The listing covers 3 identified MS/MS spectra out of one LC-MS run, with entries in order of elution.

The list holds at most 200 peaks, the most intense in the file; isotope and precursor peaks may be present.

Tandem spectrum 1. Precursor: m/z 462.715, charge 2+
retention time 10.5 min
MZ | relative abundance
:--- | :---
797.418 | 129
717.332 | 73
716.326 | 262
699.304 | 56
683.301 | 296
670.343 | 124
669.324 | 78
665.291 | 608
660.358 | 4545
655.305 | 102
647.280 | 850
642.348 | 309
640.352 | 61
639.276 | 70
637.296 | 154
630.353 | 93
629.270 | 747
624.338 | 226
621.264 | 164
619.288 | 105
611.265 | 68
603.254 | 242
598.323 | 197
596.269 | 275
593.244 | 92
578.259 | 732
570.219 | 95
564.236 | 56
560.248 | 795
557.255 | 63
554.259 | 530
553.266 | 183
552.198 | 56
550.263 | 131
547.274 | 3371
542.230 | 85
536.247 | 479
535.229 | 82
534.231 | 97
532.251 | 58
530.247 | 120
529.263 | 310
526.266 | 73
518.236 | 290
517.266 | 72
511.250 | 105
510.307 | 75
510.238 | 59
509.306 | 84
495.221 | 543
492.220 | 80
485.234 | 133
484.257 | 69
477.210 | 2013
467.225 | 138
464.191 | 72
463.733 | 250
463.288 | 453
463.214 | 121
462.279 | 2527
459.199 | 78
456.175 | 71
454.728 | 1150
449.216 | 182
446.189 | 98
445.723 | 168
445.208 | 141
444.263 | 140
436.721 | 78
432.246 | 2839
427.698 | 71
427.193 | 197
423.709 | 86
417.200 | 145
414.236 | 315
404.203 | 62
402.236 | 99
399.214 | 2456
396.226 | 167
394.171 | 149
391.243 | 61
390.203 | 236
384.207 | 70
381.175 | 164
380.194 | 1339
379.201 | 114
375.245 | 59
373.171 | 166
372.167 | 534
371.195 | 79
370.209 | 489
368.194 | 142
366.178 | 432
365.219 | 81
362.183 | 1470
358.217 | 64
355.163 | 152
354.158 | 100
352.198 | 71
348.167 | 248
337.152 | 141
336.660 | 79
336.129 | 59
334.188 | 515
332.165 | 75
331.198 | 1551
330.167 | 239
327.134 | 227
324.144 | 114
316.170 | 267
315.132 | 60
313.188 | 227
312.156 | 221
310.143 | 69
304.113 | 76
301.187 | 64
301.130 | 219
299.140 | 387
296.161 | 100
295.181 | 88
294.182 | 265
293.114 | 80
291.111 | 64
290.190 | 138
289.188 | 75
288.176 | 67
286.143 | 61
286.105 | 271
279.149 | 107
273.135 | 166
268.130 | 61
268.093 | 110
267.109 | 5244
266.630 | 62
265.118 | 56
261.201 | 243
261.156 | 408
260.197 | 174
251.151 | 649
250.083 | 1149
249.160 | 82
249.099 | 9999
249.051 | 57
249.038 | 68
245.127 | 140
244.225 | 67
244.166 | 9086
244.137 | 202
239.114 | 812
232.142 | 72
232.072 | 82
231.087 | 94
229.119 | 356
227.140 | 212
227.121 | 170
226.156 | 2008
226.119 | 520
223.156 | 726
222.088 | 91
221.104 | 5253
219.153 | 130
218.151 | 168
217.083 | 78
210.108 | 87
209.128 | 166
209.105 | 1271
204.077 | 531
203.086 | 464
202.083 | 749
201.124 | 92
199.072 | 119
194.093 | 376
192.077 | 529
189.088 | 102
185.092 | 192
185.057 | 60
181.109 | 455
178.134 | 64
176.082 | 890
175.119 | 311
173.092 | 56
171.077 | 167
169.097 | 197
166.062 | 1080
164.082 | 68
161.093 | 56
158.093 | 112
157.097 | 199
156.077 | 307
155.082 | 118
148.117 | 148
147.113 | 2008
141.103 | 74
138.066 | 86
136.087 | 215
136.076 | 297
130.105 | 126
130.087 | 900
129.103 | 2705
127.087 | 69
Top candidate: AHYYENK
Reliability: high
Monoisotopic mass: 923.4137 Da | Bond coverage: 6 of 6 | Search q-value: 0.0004
Ion assignments: 129.103 y1-H2O, 130.087 y1-NH3, 130.105 y1-H2O isotope, 136.076 imm. Y, 147.113 y1, 148.117 y1 isotope, 181.109 a2, 209.105 b2, 210.108 b2 isotope, 261.156 y2, 268.130 y4-H2O^2, 354.158 b3-H2O, 372.167 b3, 373.171 b3 isotope, 390.203 y3, 427.193 y6^2, 427.698 y6^2 isotope, 536.247 y4-NH3, 553.266 y4, 699.304 y5-NH3, 716.326 y5, 717.332 y5 isotope

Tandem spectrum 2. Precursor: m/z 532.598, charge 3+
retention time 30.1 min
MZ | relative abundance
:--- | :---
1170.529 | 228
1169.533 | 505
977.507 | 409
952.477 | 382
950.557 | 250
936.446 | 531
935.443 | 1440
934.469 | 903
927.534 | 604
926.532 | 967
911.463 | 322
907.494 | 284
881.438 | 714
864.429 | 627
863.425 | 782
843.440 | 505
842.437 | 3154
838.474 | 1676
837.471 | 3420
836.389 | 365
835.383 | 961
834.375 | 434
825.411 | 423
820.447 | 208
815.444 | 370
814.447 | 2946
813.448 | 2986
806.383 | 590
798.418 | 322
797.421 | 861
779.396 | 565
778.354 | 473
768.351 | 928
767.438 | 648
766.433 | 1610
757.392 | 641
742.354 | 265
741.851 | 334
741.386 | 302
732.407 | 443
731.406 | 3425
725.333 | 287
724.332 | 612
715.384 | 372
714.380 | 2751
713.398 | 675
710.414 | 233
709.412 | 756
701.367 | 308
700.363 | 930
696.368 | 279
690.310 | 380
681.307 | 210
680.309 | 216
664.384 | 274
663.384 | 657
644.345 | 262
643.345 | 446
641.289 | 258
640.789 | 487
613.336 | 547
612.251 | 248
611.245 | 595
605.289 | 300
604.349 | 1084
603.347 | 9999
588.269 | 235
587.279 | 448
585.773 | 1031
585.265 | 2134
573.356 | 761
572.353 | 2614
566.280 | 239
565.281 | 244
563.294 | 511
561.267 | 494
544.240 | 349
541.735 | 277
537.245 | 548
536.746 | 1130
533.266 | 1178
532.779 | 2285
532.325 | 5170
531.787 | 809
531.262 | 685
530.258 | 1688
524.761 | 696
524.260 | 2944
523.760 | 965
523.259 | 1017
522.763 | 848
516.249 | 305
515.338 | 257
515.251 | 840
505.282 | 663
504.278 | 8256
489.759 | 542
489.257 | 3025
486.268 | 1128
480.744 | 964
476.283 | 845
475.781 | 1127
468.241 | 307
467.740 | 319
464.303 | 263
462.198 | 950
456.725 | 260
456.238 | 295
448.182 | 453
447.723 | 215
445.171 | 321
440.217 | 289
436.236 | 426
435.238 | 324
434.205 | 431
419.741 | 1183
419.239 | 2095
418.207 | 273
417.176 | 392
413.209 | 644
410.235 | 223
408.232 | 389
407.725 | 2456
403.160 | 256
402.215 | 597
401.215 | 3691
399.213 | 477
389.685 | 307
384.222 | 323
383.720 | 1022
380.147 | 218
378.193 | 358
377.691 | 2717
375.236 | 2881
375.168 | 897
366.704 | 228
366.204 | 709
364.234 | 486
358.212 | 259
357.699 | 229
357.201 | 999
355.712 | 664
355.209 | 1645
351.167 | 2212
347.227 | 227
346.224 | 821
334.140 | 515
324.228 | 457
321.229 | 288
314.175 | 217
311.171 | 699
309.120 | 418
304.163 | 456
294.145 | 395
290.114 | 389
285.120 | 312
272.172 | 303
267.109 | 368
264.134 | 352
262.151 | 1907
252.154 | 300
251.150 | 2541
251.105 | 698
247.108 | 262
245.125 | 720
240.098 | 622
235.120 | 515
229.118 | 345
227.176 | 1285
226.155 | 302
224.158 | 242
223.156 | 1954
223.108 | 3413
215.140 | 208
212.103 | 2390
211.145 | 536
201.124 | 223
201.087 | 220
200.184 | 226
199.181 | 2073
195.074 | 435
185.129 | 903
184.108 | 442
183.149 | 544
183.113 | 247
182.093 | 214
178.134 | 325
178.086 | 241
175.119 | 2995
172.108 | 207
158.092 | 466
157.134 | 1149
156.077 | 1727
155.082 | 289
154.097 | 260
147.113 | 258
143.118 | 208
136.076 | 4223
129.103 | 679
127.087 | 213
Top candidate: IAIEPHEQDQYPR
Reliability: high
Monoisotopic mass: 1594.7740 Da | Bond coverage: 9 of 12 | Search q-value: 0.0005 | From protein: DUF4020 domain-containing protein (Moth_0643, Q2RKR8)
Ion assignments: 136.076 imm. Y, 157.134 a2, 158.092 y1-NH3, 175.119 y1, 185.129 b2, 272.172 y2, 418.207 y3-NH3, 435.238 y3, 536.746 y8^2, 537.245 y8^2 isotope, 563.294 y4, 585.265 y9^2, 640.789 y10-H2O^2, 641.289 y10-H2O^2 isotope, 741.851 y12^2, 742.354 y12^2 isotope, 806.383 y6, 1169.533 y9, 1170.529 y9 isotope
Another precursor seems to contribute: HLLLADPER, 2+, precursor 532.30. Ions: 251.150 b2, 304.163 y2, 364.234 b3, 401.215 y3, 587.279 y5, 663.384 b6, 700.363 y6, 813.448 y7, 926.532 y8

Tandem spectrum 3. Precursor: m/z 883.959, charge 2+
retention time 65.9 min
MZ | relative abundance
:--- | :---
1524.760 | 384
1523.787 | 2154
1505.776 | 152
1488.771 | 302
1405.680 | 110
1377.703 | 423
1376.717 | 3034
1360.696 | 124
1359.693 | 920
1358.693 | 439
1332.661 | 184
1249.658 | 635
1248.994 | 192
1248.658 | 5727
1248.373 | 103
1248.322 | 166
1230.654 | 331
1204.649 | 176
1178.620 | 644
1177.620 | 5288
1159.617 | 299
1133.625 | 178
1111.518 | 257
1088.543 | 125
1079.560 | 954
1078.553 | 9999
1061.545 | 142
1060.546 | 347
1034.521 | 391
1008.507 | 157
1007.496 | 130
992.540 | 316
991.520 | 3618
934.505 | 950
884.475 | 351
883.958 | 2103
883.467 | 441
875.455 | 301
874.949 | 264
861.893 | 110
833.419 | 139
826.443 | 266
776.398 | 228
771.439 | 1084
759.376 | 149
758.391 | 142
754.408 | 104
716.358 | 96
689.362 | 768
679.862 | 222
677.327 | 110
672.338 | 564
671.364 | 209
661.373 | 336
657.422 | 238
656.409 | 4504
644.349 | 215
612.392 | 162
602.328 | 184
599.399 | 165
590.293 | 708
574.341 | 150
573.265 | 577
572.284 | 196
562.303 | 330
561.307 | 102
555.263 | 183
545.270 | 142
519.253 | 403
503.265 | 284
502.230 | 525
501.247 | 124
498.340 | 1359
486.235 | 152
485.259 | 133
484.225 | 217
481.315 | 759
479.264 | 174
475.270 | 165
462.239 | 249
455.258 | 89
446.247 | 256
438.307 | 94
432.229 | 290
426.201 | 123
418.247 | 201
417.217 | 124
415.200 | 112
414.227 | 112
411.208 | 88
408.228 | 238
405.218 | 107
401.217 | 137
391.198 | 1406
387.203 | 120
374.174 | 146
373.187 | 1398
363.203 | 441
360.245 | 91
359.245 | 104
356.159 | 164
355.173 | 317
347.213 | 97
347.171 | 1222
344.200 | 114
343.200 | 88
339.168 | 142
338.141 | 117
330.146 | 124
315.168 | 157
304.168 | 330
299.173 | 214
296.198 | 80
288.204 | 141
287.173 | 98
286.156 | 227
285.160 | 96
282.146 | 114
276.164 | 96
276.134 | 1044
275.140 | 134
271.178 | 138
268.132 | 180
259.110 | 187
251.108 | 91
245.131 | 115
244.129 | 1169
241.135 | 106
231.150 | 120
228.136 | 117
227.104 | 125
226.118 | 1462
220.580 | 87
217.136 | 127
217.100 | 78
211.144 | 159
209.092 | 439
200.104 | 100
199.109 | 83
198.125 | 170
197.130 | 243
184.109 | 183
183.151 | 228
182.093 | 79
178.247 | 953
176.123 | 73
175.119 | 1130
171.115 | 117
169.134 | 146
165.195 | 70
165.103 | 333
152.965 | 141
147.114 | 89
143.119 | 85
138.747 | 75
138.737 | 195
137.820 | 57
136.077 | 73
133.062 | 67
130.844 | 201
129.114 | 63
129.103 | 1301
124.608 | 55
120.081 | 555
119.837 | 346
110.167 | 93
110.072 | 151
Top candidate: DKFQAVSGYDGTPLLR
Reliability: very high
Monoisotopic mass: 1765.8999 Da | Bond coverage: 13 of 15 | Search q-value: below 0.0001
Ion assignments: 120.081 imm. F, 129.114 imm. R, 136.077 imm. Y, 143.119 internal-AV-CO, 171.115 internal-AV, 175.119 y1, 176.123 y1 isotope, 183.151 internal-PL-CO, 199.109 internal-TP, 200.104 internal-QA, 211.144 internal-PL, 226.118 b2-H2O, 227.104 b2-NH3, 244.129 b2, 245.131 b2 isotope, 271.178 y2-NH3, 276.134 internal-FQ, 288.204 y2, 299.173 internal-QAV, 315.168 internal-AVSG, 347.171 internal-FQA, 363.203 a3, 373.187 b3-H2O, 374.174 b3-NH3, 391.198 b3, 475.270 internal-KFQA, 481.315 y4-NH3, 498.340 y4, 501.247 b4-H2O, 502.230 b4-NH3, 519.253 b4, 572.284 b5-H2O, 573.265 b5-NH3, 590.293 b5, 656.409 y6, 672.338 b6-NH3, 679.862 y13-H2O^2, 689.362 b6, 754.408 y7-NH3, 758.391 b7-H2O, 771.439 y7, 776.398 b7, 826.443 y15^2, 833.419 b8, 874.949 p-H2O^2, 875.455 p-H2O^2 isotope, 883.958 p^2, 934.505 y8, 991.520 y9, 1060.546 y10-H2O, 1061.545 y10-H2O isotope, 1078.553 y10, 1079.560 y10 isotope, 1159.617 y11-H2O, 1177.620 y11, 1178.620 y11 isotope, 1230.654 y12-H2O, 1248.658 y12, 1249.658 y12 isotope, 1359.693 y13-NH3, 1360.696 y13-NH3 isotope, 1376.717 y13, 1505.776 y14-H2O, 1523.787 y14

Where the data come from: The biological material was derived from Moorella thermoacetica ATCC 39073. Sample conditions: strain: ATCC 39073. The peptides come from proteins digested with trypsin. The instrument was Orbitrap Fusion Lumos, and the fragmentation method was HCD.